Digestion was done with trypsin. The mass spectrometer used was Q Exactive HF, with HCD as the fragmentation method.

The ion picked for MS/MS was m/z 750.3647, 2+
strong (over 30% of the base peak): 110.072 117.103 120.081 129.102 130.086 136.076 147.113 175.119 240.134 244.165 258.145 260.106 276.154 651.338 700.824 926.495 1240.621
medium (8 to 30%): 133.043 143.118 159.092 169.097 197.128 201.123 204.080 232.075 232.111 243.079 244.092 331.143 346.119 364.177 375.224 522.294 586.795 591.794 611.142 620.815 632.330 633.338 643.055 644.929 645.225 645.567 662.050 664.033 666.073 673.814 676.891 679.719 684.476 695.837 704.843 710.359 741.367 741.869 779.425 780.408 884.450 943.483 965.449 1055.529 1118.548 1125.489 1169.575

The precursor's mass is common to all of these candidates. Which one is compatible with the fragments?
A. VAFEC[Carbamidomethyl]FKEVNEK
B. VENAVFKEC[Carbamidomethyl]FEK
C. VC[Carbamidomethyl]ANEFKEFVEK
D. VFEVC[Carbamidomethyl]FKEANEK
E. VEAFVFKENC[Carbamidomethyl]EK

C; VC[Carbamidomethyl]ANEFKEFVEK.

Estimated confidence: very high, 99%
Peaks accounted for: 120.081: immonium F; 129.102: y1-H2O; 130.086: y1-NH3; 133.043: immonium C(cam); 147.113: y1; 232.111: a2; 258.145: y2-H2O; 260.106: b2; 276.154: y2; 331.143: b3; 346.119: int. C[Carbamidomethyl]AN; 375.224: y3; 522.294: y4; 620.815: y10^2+; 651.338: y5; 700.824: y11^2+; 741.367: parent-H2O^2+; 741.869: parent-H2O^2+ isotope; 779.425: y6; 926.495: y7; 1055.529: y8; 1125.489: b9; 1169.575: y9; 1240.621: y10